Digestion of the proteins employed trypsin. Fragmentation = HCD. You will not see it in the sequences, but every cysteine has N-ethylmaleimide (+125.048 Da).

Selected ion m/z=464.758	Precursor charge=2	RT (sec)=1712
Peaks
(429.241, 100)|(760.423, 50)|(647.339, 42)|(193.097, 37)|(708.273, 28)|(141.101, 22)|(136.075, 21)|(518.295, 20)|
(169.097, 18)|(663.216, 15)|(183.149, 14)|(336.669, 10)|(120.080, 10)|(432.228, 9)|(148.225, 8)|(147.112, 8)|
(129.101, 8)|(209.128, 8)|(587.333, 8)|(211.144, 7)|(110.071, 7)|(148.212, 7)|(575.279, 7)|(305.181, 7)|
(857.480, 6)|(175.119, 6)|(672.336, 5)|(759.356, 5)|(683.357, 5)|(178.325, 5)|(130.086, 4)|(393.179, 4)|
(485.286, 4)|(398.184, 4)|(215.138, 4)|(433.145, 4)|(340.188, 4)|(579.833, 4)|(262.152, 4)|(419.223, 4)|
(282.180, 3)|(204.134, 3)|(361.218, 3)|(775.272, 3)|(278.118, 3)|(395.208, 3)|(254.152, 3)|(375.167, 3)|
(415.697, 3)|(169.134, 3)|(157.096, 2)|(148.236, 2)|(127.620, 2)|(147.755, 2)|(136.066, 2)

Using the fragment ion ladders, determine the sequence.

The precursor m/z of 464.758 at charge 2+ translates to a neutral mass of 927.501 Da.

Stepping through the y ions from the C-terminus, beginning from water plus a proton (19.018):
y1 147.112: +128.094 = K
y2 204.134: +57.022 = G
y3 305.181: +101.047 = T
y4 419.223: +114.042 = N
y5 518.295: +99.072 = V
y6 647.339: +129.044 = E
y7 760.423: +113.084 = L/I
y8 857.480: +97.057 = P
The last y ion falls 71.03 short of MH+, which corresponds to A

b fragments, read from the N-terminus, starting with one proton (1.007):
b2 169.097: +168.090 = a gap, perhaps A + P
b3 282.180: +113.083 = L/I

The peptide matched here is APLEVNTGK; its mass is calculated as 927.503 Da. The ladders do not distinguish L from I.

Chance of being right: 0.99
Explained peaks: 129.101 = y1-18; 130.086 = y1-17; 141.101 = a2; 147.112 = y1; 169.097 = b2; 183.149 = int(PL-28); 204.134 = y2; 211.144 = int(PL); 282.180 = b3; 305.181 = y3; 340.188 = int(PLE); 419.223 = y4; 429.241 = y8(2+); 518.295 = y5; 647.339 = y6; 760.423 = y7; 857.480 = y8